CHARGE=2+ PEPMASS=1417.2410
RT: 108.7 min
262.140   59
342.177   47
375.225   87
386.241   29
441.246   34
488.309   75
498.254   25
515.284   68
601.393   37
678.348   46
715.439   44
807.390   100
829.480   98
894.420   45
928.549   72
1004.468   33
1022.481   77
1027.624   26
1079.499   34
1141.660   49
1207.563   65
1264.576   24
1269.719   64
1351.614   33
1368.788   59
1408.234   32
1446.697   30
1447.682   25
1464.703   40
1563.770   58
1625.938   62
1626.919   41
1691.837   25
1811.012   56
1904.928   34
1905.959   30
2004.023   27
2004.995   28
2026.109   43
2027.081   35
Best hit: K[Carboxymethyl]SLEYESQGQGSIVQNVVNNLIIDK
Estimated probability: 0.70
Not ruled out: none
Neutral mass: 2832.467 Da
Ions assigned:
262.140,y2
342.177,internal-VQN
375.225,y3
441.246,internal-VQNV
488.309,y4
498.254,b4-H2O
601.393,y5
715.439,y6
829.480,y7
928.549,y8
1027.624,y9
1141.660,y10
1269.719,y11
1368.788,y12
1408.234,parent-H2O++
1447.682,b13-H2O
1625.938,y15
1811.012,y17
2004.995,b18
2026.109,y19

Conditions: Sample species: Bombyx mori. Experimental condition: material: whole animal; time: egg, freshly laid (white); stage: egg. Proteolysis: trypsin. For these measurements the instrument was Orbitrap Exploris 480 and fragmentation was done by HCD.